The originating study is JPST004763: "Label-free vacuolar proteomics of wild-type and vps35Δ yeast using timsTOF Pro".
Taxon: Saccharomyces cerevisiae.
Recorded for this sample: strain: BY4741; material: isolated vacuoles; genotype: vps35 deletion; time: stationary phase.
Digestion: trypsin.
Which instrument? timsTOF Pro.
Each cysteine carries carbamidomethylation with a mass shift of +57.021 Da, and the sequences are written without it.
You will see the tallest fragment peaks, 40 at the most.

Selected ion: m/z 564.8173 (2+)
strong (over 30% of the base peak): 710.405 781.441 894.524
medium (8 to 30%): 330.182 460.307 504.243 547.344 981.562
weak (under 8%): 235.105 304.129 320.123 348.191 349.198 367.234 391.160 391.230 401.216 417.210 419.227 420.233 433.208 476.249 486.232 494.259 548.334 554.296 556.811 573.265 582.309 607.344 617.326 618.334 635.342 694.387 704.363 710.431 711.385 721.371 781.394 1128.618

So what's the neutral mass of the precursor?
1127.620 Da, obtained as 2 × (m/z − 1.00728).

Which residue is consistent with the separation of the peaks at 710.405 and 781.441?
The residue mass of alanine (A) is 71.037, which matches the gap of 71.036.

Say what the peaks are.
460.31 (y4) | 547.34 (y5) | 710.41 (y6) | 781.44 (y7) | 391.23 (y7++) | 894.52 (y8) | 981.56 (y9) | 235.11 (b2) | 348.19 (b3) | 419.23 (b4) | 330.18 (b3-H2O) | 401.22 (b4-H2O) | 1128.62 (precursor)

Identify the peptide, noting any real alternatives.
FSLAYSSLLK
How sure: almost certain

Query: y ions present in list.
y4, y5, y6, y7, y8 and y9.

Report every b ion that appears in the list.
b2, b3 and b4.

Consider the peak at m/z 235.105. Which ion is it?
For m/z 235.105, the assignment is b2: the first 2 residues (FS), charge 1+.

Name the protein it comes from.
Vacuolar protein sorting-associated protein 38 (VPS38, Q05919), residues 177 to 186.